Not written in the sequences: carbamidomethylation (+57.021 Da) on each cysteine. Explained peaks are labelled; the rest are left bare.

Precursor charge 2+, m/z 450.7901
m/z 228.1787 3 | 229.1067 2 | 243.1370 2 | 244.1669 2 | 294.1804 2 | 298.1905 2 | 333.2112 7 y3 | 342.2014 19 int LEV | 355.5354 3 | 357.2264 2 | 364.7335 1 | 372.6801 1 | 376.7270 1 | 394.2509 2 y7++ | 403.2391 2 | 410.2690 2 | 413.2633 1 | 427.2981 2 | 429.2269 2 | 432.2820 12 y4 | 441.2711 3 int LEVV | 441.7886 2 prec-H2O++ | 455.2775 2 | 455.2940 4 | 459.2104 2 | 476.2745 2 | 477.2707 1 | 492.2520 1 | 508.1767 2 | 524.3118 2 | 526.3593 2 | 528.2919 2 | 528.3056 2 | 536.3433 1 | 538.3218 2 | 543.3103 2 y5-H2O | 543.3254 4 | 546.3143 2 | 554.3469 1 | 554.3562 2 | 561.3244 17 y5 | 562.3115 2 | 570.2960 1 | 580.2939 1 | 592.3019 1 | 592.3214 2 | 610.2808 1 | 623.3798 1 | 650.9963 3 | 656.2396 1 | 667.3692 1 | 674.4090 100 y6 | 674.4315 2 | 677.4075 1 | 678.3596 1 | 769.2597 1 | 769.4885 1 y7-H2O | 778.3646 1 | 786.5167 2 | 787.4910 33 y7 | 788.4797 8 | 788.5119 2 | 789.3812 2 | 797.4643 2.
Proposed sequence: ILLEVVSK
P(correct): 99%
Modifications: none | Chemical formula: C42H77N9O12 | Precursor mass error: -3.9 ppm | Bonds covered: 5 of 7 | Order taken from the database: V6-K8

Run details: The sample originates from Chryseobacterium nematophagum. Sample conditions: material: culture supernatant (secreted proteins); genotype: wild type; time: overnight culture; extract: TCA precipitation. The peptides result from digestion with trypsin. MS/MS acquired on timsTOF HT.